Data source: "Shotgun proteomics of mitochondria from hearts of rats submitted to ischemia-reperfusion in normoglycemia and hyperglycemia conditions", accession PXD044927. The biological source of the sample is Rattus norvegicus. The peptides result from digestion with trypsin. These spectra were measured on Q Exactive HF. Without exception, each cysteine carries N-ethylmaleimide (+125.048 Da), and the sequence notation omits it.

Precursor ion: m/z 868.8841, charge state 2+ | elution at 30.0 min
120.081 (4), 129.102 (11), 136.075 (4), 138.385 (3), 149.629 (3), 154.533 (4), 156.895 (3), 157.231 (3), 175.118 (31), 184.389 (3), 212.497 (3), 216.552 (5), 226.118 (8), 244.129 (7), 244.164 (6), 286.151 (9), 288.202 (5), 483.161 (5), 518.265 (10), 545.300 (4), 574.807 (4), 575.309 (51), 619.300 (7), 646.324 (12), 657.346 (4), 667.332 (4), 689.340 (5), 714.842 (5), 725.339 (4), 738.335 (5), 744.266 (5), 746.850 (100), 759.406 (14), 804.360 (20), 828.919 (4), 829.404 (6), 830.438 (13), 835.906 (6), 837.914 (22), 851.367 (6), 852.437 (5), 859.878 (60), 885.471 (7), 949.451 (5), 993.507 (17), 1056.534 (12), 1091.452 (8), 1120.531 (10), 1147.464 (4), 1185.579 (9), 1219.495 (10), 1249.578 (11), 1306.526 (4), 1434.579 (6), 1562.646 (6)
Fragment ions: y1 (175.118), y4 (518.265), y5 (646.324), y6 (759.406), y7 (830.438), y8 (993.507), y9²⁺ (575.309), y11²⁺ (746.850), y12²⁺ (804.360), b5 (744.266), b8 (1091.452), b9 (1219.495), b10 (1306.526), b11 (1434.579), b12 (1562.646), y2-NH3 (286.151), y11-NH3²⁺ (738.335), precursor-H2O²⁺ (859.878), Y immonium (136.075)
Likeliest peptide: EDCDRYALQSQQR, confident, 99%
Mods: only the fixed ones; Molecular formula: C70H109N23O27S; Calculated monoisotopic mass: 1735.7584 Da; Bond coverage: 11 of 12; Protein: 3-ketoacyl-CoA thiolase, mitochondrial (Acaa2, P13437); Position in protein: 177-189; Protein's organism: Rattus norvegicus; Order not fixed by the main ion series: C3-D4